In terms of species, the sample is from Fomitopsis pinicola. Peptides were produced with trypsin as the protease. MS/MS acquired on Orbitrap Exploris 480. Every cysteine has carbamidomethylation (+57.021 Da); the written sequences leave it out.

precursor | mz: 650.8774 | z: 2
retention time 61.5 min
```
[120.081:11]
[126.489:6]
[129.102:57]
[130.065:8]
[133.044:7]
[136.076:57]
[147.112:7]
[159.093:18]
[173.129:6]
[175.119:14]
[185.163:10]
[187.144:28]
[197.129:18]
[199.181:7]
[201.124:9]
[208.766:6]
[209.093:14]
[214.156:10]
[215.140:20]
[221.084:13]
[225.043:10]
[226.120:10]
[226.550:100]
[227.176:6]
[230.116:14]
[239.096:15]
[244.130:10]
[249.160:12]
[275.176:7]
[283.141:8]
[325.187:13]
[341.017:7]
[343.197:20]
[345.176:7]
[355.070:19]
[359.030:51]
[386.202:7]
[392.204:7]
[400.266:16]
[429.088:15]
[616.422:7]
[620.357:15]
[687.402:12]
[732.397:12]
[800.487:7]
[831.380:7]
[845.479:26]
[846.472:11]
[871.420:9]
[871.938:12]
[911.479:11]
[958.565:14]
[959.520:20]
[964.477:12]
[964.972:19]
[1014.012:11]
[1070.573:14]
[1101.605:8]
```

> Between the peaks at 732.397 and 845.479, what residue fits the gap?
It works out to 113.082, which fits leucine or isoleucine (L/I) (residue mass 113.084).

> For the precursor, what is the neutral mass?
1299.740 Da, where the mass equals 2 times (m/z − 1.00728).

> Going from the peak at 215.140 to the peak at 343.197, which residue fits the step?
Measured gap 128.057 versus residue mass 128.059: a match to glutamine (Q).

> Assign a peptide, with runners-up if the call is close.
  LTQLLDLTQQK | high

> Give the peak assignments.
[(147.11, "y1"), (275.18, "y2"), (732.40, "y6"), (845.48, "y7"), (958.57, "y8"), (215.14, "b2"), (343.20, "b3"), (129.10, "y1-H2O"), (386.20, "y3-NH3"), (197.13, "b2-H2O"), (325.19, "b3-H2O"), (187.14, "a2")]

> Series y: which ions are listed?
y1, y2, y6, y7 and y8.